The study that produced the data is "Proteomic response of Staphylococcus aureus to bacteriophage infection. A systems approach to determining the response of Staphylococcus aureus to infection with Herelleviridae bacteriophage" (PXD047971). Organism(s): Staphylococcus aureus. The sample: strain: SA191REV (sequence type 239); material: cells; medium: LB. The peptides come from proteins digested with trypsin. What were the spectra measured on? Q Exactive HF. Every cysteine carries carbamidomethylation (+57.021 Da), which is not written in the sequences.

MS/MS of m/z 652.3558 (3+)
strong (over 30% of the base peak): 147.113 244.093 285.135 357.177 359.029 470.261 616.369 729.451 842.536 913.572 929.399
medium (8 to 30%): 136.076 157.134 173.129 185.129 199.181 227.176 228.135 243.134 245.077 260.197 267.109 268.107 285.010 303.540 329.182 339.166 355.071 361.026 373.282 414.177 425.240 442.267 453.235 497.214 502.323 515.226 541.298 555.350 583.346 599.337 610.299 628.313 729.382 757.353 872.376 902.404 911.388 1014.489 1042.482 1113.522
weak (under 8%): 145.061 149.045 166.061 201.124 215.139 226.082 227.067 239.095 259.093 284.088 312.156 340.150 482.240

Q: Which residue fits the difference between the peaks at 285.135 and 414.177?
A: Subtraction gives 129.042, which matches the residue mass of glutamate (E) (129.043).

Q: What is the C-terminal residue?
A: K (lysine).

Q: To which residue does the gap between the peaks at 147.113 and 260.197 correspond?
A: They sit 113.084 apart, and that matches leucine or isoleucine (L/I) (residue mass 113.084).

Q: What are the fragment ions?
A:
- 147.11: y_1 +K
- 260.20: y_2 +I
- 373.28: y_3 +L
- 502.32: y_4 +E
- 616.37: y_5 +N
- 729.45: y_6 +L
- 842.54: y_7 +I
- 913.57: y_8 +A
- 285.14: b_2 +FH
- 414.18: b_3 +E
- 515.23: b_4 +T
- 628.31: b_5 +L
- 757.35: b_6 +E
- 872.38: b_7 +D
- 929.40: b_8 +G
- 1042.48: b_9 +L
- 1113.52: b_10 +A
- 599.34: y_5-NH3
- 497.21: b_4-H2O
- 610.30: b_5-H2O
- 911.39: b_8-H2O
- 1014.49: a_9
- 157.13: LA-CO internal
- 185.13: LA internal
- 199.18: IL-CO internal
- 215.14: TL internal
- 226.08: NE-H2O internal
- 227.07: ED-H2O internal
- 227.18: IL internal
- 228.14: LN internal
- 243.13: LE internal
- 244.09: NE internal
- 245.08: ED internal
- 267.11: HE internal
- 339.17: LNE-H2O internal
- 357.18: LNE internal
- 470.26: ILNE internal

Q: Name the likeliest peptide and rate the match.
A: FHETLEDGLAILNELIK (confident, 99%)

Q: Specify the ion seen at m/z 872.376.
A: The peak at m/z 872.376 is b_7: the first 7 residues (FHETLED), charge 1+.

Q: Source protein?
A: Alanine--tRNA ligase (alaS, P67010), residues 361 to 377.

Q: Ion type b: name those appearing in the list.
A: b2, b3, b4, b5, b6, b7, b8, b9 and b10.